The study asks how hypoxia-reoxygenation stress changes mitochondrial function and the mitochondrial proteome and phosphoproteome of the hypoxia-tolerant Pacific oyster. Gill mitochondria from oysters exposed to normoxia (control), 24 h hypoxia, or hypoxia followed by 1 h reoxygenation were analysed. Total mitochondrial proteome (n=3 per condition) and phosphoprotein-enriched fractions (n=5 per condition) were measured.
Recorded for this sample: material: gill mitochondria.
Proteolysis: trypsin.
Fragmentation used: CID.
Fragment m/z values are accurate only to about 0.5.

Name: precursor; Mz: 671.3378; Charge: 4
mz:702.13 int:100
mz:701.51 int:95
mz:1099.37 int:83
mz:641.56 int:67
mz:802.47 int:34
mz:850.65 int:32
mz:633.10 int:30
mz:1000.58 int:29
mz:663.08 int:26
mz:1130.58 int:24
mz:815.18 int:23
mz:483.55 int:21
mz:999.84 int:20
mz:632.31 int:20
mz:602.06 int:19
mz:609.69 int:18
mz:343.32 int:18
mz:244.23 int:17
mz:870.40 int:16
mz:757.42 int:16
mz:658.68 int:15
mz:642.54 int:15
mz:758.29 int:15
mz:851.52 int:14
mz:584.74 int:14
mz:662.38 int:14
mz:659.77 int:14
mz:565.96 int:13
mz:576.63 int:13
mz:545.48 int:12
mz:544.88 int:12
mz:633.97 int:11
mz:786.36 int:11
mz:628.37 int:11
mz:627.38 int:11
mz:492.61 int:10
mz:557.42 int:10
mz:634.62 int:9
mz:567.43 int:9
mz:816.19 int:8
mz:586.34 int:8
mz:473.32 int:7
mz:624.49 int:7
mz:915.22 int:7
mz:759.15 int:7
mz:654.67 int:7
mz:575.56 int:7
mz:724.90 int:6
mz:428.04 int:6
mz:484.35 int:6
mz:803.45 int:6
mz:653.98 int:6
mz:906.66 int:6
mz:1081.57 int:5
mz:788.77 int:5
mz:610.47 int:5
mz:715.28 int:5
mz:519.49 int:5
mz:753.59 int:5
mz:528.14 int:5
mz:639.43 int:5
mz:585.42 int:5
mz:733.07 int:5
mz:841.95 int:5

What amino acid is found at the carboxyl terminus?
R, that is, arginine.

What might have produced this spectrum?
MHQLENTEANIALEPLLM[Oxidation]AEKDR
Estimated confidence: 98%
Competing matches: none found

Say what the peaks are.
544.88 y9^2 | 701.51 y12^2 +ALE | 815.18 y14^2 +NI | 850.65 y15^2 +A | 567.43 y15^3 | 915.22 y16^2 +E | 639.43 b5 | 584.74 b10^2 | 641.56 b11^2 +I | 632.31 b11-H2O^2

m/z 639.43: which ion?
The annotation at m/z 639.43 is b5, which stands for the first 5 residues (MHQLE), charge 1+.